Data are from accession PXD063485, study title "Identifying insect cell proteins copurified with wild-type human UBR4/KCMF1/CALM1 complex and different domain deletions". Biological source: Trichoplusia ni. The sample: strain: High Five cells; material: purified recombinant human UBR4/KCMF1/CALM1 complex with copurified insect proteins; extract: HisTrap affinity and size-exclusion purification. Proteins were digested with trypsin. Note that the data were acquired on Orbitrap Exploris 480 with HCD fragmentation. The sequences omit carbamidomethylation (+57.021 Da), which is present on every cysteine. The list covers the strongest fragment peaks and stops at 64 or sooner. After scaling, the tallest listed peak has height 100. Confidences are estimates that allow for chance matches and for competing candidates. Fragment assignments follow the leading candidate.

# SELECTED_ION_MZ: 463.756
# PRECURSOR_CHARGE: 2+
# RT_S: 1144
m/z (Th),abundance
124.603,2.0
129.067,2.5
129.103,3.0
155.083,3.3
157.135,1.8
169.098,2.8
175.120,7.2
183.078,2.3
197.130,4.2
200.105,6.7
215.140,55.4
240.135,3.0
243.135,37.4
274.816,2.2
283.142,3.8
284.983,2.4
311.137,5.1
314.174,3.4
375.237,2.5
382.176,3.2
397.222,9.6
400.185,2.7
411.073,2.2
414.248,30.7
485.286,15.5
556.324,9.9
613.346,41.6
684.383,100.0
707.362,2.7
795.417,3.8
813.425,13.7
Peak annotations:
internal AG	129.067
internal AP	169.098
y1	175.120
internal AGA	200.105
a2	215.140
internal AAP	240.135
b2	243.135
b3	314.174
y4-NH3	397.222
y4	414.248
y5	485.286
y6	556.324
y7	613.346
y8	684.383
y9-H2O	795.417
y9	813.425
Candidate sequences: {"LEAGAAPAAR": 0.99}
PTMs: none
Calculated monoisotopic mass: 925.4981 Da
Bonds covered: 7 of 9
Protein: Helicase domino (LOC113504683, A0A7E5WQ72)
Position in protein: 1042-1051
Precursor neutral mass: 925.497 Da